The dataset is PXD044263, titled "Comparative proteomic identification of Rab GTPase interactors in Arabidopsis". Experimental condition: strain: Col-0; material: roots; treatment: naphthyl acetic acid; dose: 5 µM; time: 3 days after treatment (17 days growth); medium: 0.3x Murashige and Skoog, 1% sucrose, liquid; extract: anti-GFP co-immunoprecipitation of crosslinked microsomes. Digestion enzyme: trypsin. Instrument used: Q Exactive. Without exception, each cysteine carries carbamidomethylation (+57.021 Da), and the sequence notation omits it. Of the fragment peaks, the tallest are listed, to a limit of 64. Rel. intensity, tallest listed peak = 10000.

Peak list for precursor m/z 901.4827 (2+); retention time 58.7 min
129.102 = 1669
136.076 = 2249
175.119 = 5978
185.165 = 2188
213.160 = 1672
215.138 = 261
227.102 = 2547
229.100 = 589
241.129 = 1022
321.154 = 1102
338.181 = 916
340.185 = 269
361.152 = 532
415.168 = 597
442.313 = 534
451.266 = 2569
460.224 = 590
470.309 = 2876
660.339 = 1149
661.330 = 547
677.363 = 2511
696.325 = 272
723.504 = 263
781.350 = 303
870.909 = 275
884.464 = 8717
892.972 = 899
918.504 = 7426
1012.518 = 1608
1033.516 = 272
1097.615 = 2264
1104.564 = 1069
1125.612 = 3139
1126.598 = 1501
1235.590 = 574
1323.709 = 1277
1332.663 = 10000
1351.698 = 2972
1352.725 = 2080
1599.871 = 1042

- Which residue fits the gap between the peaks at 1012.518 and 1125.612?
  The distance between the peaks is 113.094, which fits the residue mass of leucine or isoleucine (L/I), 113.084.

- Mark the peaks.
  136.076 immonium Y; 175.119 y1; 185.165 a2; 213.160 b2; 215.138 LT internal; 227.102 PE internal; 229.100 PM internal; 321.154 y2-17; 338.181 y2; 340.185 LPE internal; 442.313 a4; 451.266 y3; 470.309 b4; 660.339 y5-17; 677.363 y5; 884.464 b8; 892.972 prec-17(2+); 918.504 y7; 1012.518 b9; 1097.615 a10; 1104.564 y9; 1125.612 b10; 1323.709 a12; 1332.663 y11; 1351.698 b12

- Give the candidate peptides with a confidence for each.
  VLTRPMADQLPEIYR (prob. 99%)

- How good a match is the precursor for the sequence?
  The calculated value is m/z 901.4851, and the resulting error is -2.7 ppm.

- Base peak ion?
  The ion at m/z 1332.663 is y11, corresponding to the last 11 residues (PMADQLPEIYR), charge 1+.

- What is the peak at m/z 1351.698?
  m/z 1351.698 corresponds to b12, i.e. the first 12 residues (VLTRPMADQLPE), charge 1+.

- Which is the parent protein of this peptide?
  Prohibitin-1, mitochondrial (PHB1, O49460), residues 103 to 117; the same sequence is also encoded elsewhere (other genes: 1).